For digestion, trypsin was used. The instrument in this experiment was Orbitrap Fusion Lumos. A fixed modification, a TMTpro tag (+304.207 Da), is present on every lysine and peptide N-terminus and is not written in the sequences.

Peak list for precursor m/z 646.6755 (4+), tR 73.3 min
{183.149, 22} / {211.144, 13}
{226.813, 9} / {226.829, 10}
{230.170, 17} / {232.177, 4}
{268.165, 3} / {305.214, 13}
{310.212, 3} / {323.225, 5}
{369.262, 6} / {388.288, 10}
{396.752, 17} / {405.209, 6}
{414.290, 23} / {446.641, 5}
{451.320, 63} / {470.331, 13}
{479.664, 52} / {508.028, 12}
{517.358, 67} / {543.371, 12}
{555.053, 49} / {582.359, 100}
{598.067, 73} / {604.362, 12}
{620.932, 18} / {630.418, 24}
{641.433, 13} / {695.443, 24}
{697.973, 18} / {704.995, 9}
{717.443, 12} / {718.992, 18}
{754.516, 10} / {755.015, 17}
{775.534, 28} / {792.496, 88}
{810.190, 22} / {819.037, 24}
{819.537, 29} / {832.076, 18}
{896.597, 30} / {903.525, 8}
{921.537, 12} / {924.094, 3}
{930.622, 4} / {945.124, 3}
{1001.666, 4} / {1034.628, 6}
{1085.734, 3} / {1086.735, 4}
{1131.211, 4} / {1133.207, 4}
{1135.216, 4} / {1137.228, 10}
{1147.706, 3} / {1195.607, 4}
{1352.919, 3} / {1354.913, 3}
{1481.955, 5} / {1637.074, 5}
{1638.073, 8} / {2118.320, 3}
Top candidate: KAKPVLLEPIMK (prob. 99%)
Chemical formula: C96[13C]28H215N19[15N]8O27S
Monoisotopic mass: 2582.6704 Da
Error: +1.0 ppm
Share of listed intensity explained: 71%
Bonds covered: 10 of 11
Precursor neutral mass: 2582.673 Da
Identified fragments: 451.320 y1; 582.359 y2; 695.443 y3; 792.496 y4; 396.752 y4 2+; 921.537 y5; 1034.628 y6; 1147.706 y7; 924.094 y11 2+; 369.262 b1 2+; 620.932 b3 2+; 414.290 b3 3+; 446.641 b4 3+; 718.992 b5 2+; 479.664 b5 3+; 775.534 b6 2+; 517.358 b6 3+; 832.076 b7 2+; 555.053 b7 3+; 896.597 b8 2+; 598.067 b8 3+; 945.124 b9 2+; 630.418 b9 3+; 1001.666 b10 2+; 903.525 y5-H2O; 183.149 internal-PI-CO; 211.144 internal-PI; 310.212 internal-PVL; 305.214 cleaved tag